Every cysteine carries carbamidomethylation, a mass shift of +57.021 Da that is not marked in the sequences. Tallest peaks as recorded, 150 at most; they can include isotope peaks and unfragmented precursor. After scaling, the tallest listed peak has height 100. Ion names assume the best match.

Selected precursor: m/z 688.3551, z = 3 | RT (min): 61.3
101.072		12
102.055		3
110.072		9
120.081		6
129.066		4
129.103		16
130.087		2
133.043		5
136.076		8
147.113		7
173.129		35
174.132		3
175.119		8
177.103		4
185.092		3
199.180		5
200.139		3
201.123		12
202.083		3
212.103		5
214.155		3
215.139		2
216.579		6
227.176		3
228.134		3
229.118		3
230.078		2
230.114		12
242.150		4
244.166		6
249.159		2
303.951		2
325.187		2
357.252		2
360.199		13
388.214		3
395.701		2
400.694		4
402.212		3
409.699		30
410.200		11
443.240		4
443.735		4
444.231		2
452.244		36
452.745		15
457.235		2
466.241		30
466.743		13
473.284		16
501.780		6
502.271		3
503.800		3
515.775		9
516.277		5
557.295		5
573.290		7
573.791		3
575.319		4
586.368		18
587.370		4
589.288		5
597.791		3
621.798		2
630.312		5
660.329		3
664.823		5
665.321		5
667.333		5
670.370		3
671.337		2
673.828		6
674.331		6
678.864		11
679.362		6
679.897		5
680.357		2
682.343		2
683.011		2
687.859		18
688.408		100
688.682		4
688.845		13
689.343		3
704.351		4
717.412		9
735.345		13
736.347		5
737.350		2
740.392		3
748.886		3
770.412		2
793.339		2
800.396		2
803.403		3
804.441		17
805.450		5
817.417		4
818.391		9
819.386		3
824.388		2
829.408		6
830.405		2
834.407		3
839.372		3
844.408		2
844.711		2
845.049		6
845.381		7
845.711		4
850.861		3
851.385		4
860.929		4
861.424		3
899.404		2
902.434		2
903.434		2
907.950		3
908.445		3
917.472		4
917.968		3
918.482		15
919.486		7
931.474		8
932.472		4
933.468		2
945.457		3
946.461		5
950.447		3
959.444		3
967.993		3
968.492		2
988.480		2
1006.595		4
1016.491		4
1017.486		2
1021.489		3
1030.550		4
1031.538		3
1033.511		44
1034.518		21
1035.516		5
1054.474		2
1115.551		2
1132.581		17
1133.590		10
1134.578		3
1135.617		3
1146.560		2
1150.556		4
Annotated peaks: y1 +R (175.119); y3 +GQ (360.199); y4 +I (473.284); y5 +L (586.368); y6 +M (717.412); y7 +S (804.441); y8 +N (918.482); y9 +N(+0.98) (1033.511); y10 +V (1132.581); y12^2+ +NI (680.357); y13^2+ +H (748.886); y14^2+ +H (817.417); y15^2+ +S (860.929); y16^2+ +L (917.472); y17^2+ +T (967.993); b2 +GA (129.066); b3 +T (230.114); b7 (704.351); b8 +N (818.391); b8^2+ (409.699); b9 +I (931.474); b9^2+ (466.241); b10 +V (1030.550); b10^2+ (515.775); b11^2+ +N(+0.98) (573.290); b12^2+ +N (630.312); b13^2+ +S (673.828); y9-NH3 (1016.491); y10-NH3 (1115.551); b3-H2O (212.103); b4-H2O (325.187); b8-H2O^2+ (400.694); b9-H2O^2+ (457.235); b12-NH3^2+ (621.798); b13-H2O^2+ (664.823); a2 (101.072); int(LS-CO) (173.129); int(LI-CO) (199.180); int(NI-CO) (200.139); int(LS) (201.123); int(NS) (202.083); int(TL) (215.139); int(LI) (227.176); int(NI) (228.134); int(N(+0.98)N) (230.078); imm(H) (110.072); int(LS-CO) iso1 (174.132); b8^2+ iso1 (410.200); b9^2+ iso1 (466.743); b10^2+ iso1 (516.277); b11^2+ iso1 (573.791); y5 iso1 (587.370); b13-H2O^2+ iso1 (665.321); b13^2+ iso1 (674.331); y7 iso1 (805.450); y15^2+ iso1 (861.424); y16^2+ iso1 (917.968); y8 iso1 (919.486); b9 iso1 (932.472); b9 iso2 (933.468); y17^2+ iso1 (968.492); y9-NH3 iso1 (1017.486); y9 iso1 (1034.518); y9 iso2 (1035.516); y10 iso1 (1133.590)
ID: GATLSHHNIVN(+0.98)NSMLIGQR
ID confidence: confident
Modifications: deamidation on N11
Formula: C86H143N29O28S
Calculated mass: 2062.0378 Da
Precursor mass error: +2.7 ppm
Bonds covered: 16 of 18
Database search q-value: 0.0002
From protein: Medium-chain acyl-CoA ligase ACSF2, mitochondrial (Acsf2, Q8VCW8)
Neutral mass: 2062.043 Da

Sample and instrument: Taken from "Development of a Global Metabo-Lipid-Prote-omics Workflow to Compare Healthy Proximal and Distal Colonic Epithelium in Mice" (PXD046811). The sample was taken from Mus musculus. The sample: genotype: wild type; health: healthy. The digest was prepared with trypsin. For these measurements the instrument was Q Exactive HF-X and fragmentation was done by HCD.